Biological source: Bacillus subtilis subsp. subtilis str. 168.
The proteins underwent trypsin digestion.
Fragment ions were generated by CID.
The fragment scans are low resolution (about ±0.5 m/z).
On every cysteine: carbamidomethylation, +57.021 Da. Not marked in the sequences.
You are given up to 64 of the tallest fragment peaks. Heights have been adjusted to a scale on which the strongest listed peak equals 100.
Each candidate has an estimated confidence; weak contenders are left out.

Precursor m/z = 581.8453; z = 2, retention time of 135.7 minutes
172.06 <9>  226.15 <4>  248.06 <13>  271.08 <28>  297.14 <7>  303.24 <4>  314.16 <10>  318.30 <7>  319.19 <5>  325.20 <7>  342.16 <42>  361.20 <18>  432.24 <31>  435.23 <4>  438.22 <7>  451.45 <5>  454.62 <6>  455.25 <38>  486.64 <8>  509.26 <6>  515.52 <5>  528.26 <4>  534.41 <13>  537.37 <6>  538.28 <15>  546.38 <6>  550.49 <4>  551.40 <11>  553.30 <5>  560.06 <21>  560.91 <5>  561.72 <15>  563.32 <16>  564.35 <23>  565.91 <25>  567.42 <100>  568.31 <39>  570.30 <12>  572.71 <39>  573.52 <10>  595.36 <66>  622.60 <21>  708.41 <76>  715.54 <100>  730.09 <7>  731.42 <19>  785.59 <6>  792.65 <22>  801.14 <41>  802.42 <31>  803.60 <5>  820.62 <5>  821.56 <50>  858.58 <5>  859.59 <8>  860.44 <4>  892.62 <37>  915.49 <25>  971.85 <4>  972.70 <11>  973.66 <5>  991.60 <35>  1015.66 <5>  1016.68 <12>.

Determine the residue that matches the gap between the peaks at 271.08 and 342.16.
Spacing 71.08 -> alanine (A), residue mass 71.04.

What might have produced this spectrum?
(+43.01)-QVAILYALTK - 0.90

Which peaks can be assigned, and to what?
172.06 b1, 248.06 y2, 271.08 b2, 314.16 a3, 325.20 b3-NH3, 342.16 b3, 361.20 y3, 432.24 y4, 438.22 b4-NH3, 455.25 b4, 572.71 precursor-H2O++, 595.36 y5, 708.41 y6, 731.42 b6, 802.42 b7, 821.56 y7, 892.62 y8, 915.49 b8, 991.60 y9, 1016.68 b9